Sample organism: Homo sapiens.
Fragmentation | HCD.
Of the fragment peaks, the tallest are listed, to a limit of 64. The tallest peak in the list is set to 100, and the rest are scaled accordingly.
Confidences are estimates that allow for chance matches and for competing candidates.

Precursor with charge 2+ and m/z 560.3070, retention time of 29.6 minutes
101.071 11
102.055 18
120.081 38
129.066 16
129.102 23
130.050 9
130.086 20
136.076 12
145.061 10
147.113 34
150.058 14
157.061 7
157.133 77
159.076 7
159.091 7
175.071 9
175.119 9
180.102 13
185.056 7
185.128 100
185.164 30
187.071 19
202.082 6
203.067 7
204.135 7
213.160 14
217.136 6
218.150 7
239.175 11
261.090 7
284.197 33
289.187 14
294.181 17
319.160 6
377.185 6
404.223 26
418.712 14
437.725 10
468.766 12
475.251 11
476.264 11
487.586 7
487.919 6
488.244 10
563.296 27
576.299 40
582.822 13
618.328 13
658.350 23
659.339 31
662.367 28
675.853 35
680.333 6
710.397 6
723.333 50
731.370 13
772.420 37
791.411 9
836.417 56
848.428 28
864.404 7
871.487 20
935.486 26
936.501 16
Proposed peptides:
1. ALVLM(ox)TADAAK (0.99)
Modifications: oxidation on M5; Monoisotopic mass: 1118.6005 Da; Matched intensity: 49%; Backbone bonds with an ion: 8 of 10; Precursor neutral mass: 1118.599 Da; Stretches of unproven order: A1-L2, A7-D8
Peak assignments:
m/z 129.102: y1-H2O
m/z 130.086: y1-NH3
m/z 147.113: y1
m/z 157.133: a2
m/z 185.128: b2
m/z 218.150: y2
m/z 284.197: b3
m/z 289.187: y3
m/z 418.712: y8^2+
m/z 475.251: y5
m/z 576.299: y6
m/z 659.339: y7-CH4SO
m/z 723.333: y7
m/z 772.420: y8-CH4SO
m/z 836.417: y8
m/z 871.487: y9-CH4SO
m/z 935.486: y9